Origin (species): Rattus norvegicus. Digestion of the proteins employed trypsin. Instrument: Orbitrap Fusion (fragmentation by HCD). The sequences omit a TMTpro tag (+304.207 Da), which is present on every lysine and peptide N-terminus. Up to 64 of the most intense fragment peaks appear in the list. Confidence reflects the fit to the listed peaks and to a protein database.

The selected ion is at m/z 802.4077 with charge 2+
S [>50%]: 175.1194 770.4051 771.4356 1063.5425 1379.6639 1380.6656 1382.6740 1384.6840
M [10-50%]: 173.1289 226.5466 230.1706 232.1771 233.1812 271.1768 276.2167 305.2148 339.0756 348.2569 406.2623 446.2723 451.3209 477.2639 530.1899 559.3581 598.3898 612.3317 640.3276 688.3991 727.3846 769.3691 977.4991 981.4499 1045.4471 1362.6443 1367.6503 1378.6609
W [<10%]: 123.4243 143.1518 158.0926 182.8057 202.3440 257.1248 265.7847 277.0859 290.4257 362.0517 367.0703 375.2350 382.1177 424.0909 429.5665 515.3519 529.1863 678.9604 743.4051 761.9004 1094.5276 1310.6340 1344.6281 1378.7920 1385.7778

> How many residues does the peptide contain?
Number of residues: 11.

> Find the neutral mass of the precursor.
1602.801 Da [(m/z − 1.00728) × 2].

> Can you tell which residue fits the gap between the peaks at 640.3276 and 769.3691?
Measured gap 129.0415 versus residue mass 129.0426: a match to glutamate (E).

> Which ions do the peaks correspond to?
y1 at 175.1194, p-CH4SO++ at 770.4051, y9-CH4SO at 1063.5425, y7-CH4SO at 771.4356, intact tag at 305.2148, y5 at 559.3581, b2 at 477.2639, b3 at 640.3276, a3 at 612.3317, b4 at 769.3691, b6-CH4SO at 981.4499, y4 at 446.2723, y2-NH3 at 271.1768, y6 at 688.3991, b6 at 1045.4471, y1-NH3 at 158.0926, y3 at 375.2350, b7-CH4SO at 1094.5276

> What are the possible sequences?
GDYEM[Oxidation]EIASLR 0.99